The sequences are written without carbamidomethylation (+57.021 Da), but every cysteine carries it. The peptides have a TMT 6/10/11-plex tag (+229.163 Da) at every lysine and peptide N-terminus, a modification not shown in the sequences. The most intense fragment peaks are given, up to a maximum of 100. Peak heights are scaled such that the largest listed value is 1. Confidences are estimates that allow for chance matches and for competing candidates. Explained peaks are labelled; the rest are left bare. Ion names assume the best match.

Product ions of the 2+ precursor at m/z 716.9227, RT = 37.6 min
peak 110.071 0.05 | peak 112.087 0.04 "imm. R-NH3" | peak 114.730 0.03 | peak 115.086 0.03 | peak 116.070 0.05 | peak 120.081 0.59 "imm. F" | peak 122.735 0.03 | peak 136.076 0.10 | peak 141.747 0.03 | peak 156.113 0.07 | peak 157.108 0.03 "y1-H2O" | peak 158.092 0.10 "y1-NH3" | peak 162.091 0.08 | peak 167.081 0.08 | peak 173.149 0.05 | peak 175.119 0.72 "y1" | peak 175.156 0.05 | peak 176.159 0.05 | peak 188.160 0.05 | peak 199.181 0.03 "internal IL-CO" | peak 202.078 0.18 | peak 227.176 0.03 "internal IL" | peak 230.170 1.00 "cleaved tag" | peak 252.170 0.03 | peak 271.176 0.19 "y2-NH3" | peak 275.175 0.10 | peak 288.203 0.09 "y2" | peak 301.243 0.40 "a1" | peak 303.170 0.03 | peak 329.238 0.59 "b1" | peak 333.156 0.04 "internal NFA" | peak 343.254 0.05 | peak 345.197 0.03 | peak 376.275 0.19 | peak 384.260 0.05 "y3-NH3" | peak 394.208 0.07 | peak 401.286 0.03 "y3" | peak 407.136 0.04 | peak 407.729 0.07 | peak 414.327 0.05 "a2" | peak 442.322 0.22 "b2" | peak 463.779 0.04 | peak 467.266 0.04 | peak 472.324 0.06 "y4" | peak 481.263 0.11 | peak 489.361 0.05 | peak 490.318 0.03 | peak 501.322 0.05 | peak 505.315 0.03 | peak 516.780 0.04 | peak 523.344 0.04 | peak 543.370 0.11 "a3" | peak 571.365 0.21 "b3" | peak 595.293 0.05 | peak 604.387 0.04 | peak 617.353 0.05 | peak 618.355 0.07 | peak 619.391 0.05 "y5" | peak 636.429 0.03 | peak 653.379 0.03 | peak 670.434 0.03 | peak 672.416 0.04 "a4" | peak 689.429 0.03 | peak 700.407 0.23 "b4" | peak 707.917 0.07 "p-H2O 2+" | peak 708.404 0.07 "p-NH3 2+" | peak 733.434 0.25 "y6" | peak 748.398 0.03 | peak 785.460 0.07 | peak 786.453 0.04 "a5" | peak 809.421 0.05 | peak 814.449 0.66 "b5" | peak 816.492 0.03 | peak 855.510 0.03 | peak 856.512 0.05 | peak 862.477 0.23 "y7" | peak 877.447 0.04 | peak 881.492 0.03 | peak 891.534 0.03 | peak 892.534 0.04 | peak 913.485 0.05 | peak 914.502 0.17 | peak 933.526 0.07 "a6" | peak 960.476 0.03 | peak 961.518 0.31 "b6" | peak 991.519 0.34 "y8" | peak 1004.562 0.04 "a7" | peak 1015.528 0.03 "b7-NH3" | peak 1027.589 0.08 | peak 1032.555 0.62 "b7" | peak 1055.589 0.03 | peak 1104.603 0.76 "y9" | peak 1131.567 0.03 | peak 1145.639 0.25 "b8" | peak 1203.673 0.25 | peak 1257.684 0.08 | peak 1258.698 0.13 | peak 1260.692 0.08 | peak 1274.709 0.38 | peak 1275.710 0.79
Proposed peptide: VIEENFAILR
Reliability: firm, 99%
Other candidates: none found
Mods: only the fixed ones
Elemental formula: C63[13C]4H110N15[15N]O18
Mass error: +1.4 ppm
Intensity explained: 64%
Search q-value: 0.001
Precursor neutral mass: 1431.831 Da
Order not shown by the fragments: none

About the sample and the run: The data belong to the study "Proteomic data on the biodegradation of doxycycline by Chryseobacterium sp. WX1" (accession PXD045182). In terms of species, the sample is from Chryseobacterium sp. P567. Sample conditions: strain: WX1; material: cells; time: 24 h; medium: doxycycline degradation medium. Protein digestion was performed with trypsin. Acquisition details: instrument Orbitrap Exploris 480, fragmentation HCD.